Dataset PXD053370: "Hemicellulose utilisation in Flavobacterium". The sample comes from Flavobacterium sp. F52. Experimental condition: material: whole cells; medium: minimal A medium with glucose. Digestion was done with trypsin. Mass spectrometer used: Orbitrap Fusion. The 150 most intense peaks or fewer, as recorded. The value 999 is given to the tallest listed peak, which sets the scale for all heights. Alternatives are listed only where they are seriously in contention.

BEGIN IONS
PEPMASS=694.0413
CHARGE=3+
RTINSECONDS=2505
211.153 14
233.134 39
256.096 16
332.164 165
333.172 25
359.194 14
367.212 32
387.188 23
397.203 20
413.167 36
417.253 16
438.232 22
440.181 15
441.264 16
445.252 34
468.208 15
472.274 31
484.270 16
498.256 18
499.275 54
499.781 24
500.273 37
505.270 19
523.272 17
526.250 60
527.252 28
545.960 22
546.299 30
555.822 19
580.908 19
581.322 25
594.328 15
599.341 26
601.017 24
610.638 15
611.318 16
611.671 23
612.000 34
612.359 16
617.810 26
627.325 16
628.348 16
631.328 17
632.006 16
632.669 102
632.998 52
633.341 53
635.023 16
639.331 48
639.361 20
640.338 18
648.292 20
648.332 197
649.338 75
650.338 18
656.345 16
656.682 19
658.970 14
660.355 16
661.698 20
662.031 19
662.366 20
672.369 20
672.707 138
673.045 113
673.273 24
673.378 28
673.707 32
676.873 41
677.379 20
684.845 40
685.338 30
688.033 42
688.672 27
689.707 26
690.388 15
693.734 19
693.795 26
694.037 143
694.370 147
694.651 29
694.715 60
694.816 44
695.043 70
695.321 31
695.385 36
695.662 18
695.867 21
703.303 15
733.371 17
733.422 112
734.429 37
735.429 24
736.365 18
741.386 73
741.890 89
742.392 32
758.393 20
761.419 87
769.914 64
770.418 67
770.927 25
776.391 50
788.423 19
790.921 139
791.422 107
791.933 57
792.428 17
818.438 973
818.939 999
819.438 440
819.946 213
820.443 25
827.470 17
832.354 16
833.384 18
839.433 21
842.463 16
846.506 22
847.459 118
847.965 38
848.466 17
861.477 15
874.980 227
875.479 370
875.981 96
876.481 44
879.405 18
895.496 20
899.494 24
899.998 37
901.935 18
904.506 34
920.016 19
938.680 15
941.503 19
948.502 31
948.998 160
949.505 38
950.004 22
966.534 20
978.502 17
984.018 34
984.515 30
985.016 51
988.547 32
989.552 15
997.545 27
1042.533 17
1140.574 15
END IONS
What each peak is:
648.332 y5
761.419 y6
997.545 y8
499.275 y8 2+
555.822 y9 2+
612.359 y10 2+
676.873 y11 2+
769.914 y13 2+
818.438 y14 2+
874.980 y15 2+
948.502 y16 2+
632.669 y16 3+
984.018 y17 2+
656.345 y17 3+
332.164 b3
445.252 b4
660.355 b12 2+
417.253 a4
672.707 prec-CH4SO 3+
688.033 prec-H2O 3+
694.037 prec 3+
413.167 internal PGEE
526.250 internal PGEEI
639.331 internal PGEEII
499.781 y8 2+ isotope
527.252 internal PGEEI isotope
632.998 y16 3+ isotope
640.338 internal PGEEII isotope
649.338 y5 isotope
650.338 y5 2nd isotope
656.682 y17 3+ isotope
673.045 prec-CH4SO 3+ isotope
673.378 prec-CH4SO 3+ 2nd isotope
673.707 prec-CH4SO 3+ 3rd isotope
677.379 y11 2+ isotope
694.370 prec 3+ isotope
770.418 y13 2+ isotope
818.939 y14 2+ isotope
819.438 y14 2+ 2nd isotope
819.946 y14 2+ 3rd isotope
875.479 y15 2+ isotope
875.981 y15 2+ 2nd isotope
876.481 y15 2+ 3rd isotope
984.515 y17 2+ isotope
985.016 y17 2+ 2nd isotope
Matches:
  LAM[+15.9949]LPGEEIIHVLPQEFK: 0.99
Molecular formula: C96H154N22O27S
Calculated mass: 2079.1074 Da
Error: -2.6 ppm
Intensity explained: 63%
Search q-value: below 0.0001
Source protein: Cell division protein FtsA (ftsA, A0A444W1T8)
Measured neutral mass: 2079.102 Da
Likely co-fragmented peptide: DGTILVLEVQSHIGENTVR (3+), giving b4 387.188, b5 500.273, b6 599.341, y7 788.423, y10 1140.574